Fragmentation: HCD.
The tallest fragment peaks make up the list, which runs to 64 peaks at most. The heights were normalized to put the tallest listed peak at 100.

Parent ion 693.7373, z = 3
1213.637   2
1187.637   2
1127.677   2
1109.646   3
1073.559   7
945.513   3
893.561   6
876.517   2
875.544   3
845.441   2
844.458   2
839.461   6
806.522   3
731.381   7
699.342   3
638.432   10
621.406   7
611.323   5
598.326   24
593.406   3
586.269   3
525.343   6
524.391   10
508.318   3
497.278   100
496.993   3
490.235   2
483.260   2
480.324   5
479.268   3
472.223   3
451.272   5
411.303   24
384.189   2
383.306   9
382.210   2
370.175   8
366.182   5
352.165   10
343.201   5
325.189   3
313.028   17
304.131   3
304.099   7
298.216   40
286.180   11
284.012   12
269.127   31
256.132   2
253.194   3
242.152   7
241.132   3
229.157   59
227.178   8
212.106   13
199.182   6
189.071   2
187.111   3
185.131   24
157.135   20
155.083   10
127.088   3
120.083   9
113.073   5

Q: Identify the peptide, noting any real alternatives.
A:
  ALLLLNPASFSIQLTPGGGPL: confident

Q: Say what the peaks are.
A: 229.157 -> y2; 286.180 -> y3; 343.201 -> y4; 497.278 -> y6; 598.326 -> y7; 185.131 -> b2; 298.216 -> b3; 411.303 -> b4; 524.391 -> b5; 638.432 -> b6; 806.522 -> b8; 893.561 -> b9; 325.189 -> y4-H2O; 621.406 -> b6-NH3; 875.544 -> b9-H2O; 1109.646 -> b11-H2O; 157.135 -> a2; 383.306 -> a4; 127.088 -> PG-CO internal; 155.083 -> PG internal; 199.182 -> LL-CO internal; 212.106 -> NP internal; 227.178 -> LL internal; 242.152 -> IQ internal; 256.132 -> PAS internal; 269.127 -> PGGG internal; 366.182 -> PGGGP internal; 370.175 -> NPAS internal; 490.235 -> PASFS internal; 120.083 -> Imm-F